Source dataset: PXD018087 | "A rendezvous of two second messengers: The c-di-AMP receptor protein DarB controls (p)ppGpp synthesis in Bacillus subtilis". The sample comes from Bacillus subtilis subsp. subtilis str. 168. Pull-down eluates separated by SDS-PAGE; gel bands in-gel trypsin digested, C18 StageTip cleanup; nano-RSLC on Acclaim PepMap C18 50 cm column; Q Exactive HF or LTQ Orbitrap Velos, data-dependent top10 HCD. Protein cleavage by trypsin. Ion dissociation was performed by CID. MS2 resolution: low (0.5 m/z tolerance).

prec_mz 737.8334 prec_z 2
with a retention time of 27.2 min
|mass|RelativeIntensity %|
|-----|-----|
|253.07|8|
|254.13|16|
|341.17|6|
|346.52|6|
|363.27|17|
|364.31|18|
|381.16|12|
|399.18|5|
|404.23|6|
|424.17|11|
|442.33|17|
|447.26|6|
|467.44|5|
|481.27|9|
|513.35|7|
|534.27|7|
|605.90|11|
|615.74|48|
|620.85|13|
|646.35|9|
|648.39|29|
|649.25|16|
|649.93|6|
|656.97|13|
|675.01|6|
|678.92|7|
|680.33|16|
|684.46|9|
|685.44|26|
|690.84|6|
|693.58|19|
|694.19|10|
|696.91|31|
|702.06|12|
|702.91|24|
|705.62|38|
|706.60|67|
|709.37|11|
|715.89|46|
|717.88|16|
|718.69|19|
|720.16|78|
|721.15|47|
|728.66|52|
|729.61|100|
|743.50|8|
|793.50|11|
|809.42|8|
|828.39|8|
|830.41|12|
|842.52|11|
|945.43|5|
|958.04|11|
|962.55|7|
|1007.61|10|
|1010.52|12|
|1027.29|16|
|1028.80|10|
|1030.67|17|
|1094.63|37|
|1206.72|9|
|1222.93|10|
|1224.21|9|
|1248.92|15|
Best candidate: DHQSNM[+15.9949]VETLER (99%)
Matched intensity: 16%
Cleavages seen: 6 of 11
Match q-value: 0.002
Source protein: DNA-binding transcriptional activator AdeR (adeR, P71073)
Taxon: Bacillus subtilis
Order not fixed by the main ion series: M6-V7, E8-R12
Peak annotations: 253.07 -> b2, 363.27 -> b3-H2O, 364.31 -> b3-NH3, 381.16 -> b3, 399.18 -> y3-H2O, 447.26 -> y7(2+), 680.33 -> y11(2+), 728.66 -> prec-H2O(2+), 828.39 -> b7, 1007.61 -> y8, 1094.63 -> y9